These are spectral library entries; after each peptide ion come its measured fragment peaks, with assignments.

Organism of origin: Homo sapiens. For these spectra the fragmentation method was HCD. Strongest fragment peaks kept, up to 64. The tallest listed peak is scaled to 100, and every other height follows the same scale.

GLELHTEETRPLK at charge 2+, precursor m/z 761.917
- 110.073; 22.9 <imm(H)>
- 129.104; 7.4 <y1-H2O>
- 143.119; 19.7 <a2>
- 145.099; 15.5
- 147.114; 4.1 <y1>
- 171.101; 2.5
- 171.114; 35.7 <b2>
- 173.093; 7.8
- 175.120; 6.1
- 186.089; 2.6
- 211.146; 3.3 <int PL>
- 239.116; 2.5 <int HT>
- 243.136; 3.0 <int LE>
- 251.152; 11.7 <int LH>
- 300.158; 47.8 <b3>
- 357.252; 24.4 <y3>
- 413.243; 3.2 <b4>
- 482.754; 3.9
- 491.756; 3.9
- 505.282; 6.4
- 513.356; 7.2 <y4>
- 522.309; 28.9 <a5>
- 546.797; 29.8 <y9-H2O²⁺>
- 550.303; 39.8 <b5>
- 555.803; 55.5 <y9²⁺>
- 583.803; 2.4 <b10²⁺>
- 600.350; 3.6
- 603.342; 13.5 <y10-H2O²⁺>
- 612.345; 39.0 <y10²⁺>
- 614.404; 25.2 <y5>
- 619.343; 20.7
- 633.338; 3.4 <b6-H2O>
- 651.355; 15.7 <b6>
- 667.859; 14.7 <y11-H2O²⁺>
- 676.866; 26.4 <y11²⁺>
- 688.868; 22.5 <b12²⁺>
- 697.873; 31.8
- 712.877; 4.0
- 733.405; 3.9 <y12²⁺>
- 743.444; 21.6 <y6>
- 743.902; 2.5
- 744.403; 14.0
- 752.396; 3.1 <a7>
- 752.916; 77.0 <precursor-H2O²⁺>
- 753.702; 2.6
- 780.399; 7.0 <b7>
- 805.434; 11.1
- 843.924; 3.0
- 845.441; 9.8
- 872.491; 38.9 <y7>
- 897.975; 12.2
- 909.438; 10.9 <b8>
- 929.494; 2.7
- 956.524; 8.7
- 973.540; 100.0 <y8>
- 982.504; 6.7
- 984.034; 3.5
- 1092.593; 3.5 <y9-H2O>
- 1093.606; 6.8
- 1110.599; 65.7 <y9>
- 1166.590; 15.4 <b10>
- 1223.692; 9.6 <y10>
- 1350.699; 2.6
- 1352.755; 2.6
Conf.: 99%

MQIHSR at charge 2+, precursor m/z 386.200
- 110.072; 7.5 <imm(H)>
- 129.103; 1.6
- 149.064; 1.9
- 149.075; 29.3
- 158.093; 1.5 <y1-NH3>
- 166.062; 1.1
- 167.056; 1.1
- 173.129; 1.5
- 175.119; 14.1 <y1>
- 196.145; 1.4
- 200.109; 8.0
- 201.123; 1.3
- 214.155; 2.5
- 225.043; 2.6
- 225.100; 1.5 <int HS>
- 226.055; 1.2
- 232.113; 1.1 <a2>
- 234.124; 1.5
- 239.094; 1.5
- 243.080; 12.0 <b2-NH3>
- 251.151; 6.1 <int IH>
- 252.151; 1.1
- 256.651; 2.1 <y4²⁺>
- 260.080; 1.5
- 260.107; 34.8 <b2>
- 262.152; 21.5 <y2>
- 288.203; 1.4
- 303.164; 2.5
- 310.158; 1.3
- 311.676; 14.2 <y5-H2O²⁺>
- 312.169; 17.4 <y5-NH3²⁺>
- 320.678; 1.6 <y5²⁺>
- 362.192; 1.4
- 364.172; 1.9
- 367.007; 1.0
- 368.682; 20.2
- 373.191; 2.0 <b3>
- 381.199; 2.4 <y3-H2O>
- 382.184; 1.9 <y3-NH3>
- 399.211; 56.3 <y3>
- 401.351; 1.1
- 417.247; 1.2
- 432.243; 1.2
- 473.245; 2.6
- 494.286; 2.0 <y4-H2O>
- 495.272; 4.7 <y4-NH3>
- 512.296; 100.0 <y4>
- 572.318; 6.7
- 574.893; 1.4
- 605.319; 1.9
- 622.340; 4.1 <y5-H2O>
- 623.327; 13.5 <y5-NH3>
- 640.353; 37.0 <y5>
- 651.323; 5.9
- 659.350; 14.1
Conf.: 99%